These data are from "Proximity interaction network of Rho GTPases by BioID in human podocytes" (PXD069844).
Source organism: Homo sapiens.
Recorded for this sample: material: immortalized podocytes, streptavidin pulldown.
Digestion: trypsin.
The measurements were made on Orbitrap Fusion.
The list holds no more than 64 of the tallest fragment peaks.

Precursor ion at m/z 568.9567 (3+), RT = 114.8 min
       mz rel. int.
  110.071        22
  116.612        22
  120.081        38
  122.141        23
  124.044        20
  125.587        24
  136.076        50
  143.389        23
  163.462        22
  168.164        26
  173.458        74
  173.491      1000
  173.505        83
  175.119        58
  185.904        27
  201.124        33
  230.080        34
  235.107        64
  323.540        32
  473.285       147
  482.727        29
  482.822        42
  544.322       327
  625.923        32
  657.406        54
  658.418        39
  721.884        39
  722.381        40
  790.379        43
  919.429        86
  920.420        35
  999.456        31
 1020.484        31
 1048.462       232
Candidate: DFLREEEEIAAQVR (99%)
Modified residues: none
Elemental formula: C73H117N21O26
Theoretical neutral mass: 1703.8479 Da
Matched intensity: 39%
Backbone bonds with an ion: 7 of 13
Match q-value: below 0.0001
Protein match: HMG domain-containing protein 4 (HMGXB4, Q9UGU5)
Taxon: Homo sapiens
Neutral mass: 1703.848 Da
Order taken from the database: D1-F2, L3-E6, A11-V13
Interpreted peaks: 175.119 is y1; 473.285 is y4; 544.322 is y5; 657.406 is y6; 721.884 is y12++; 790.379 is b6; 919.429 is b7; 1048.462 is b8; 235.107 is a2; 120.081 is Imm-F; 722.381 is y12++ iso1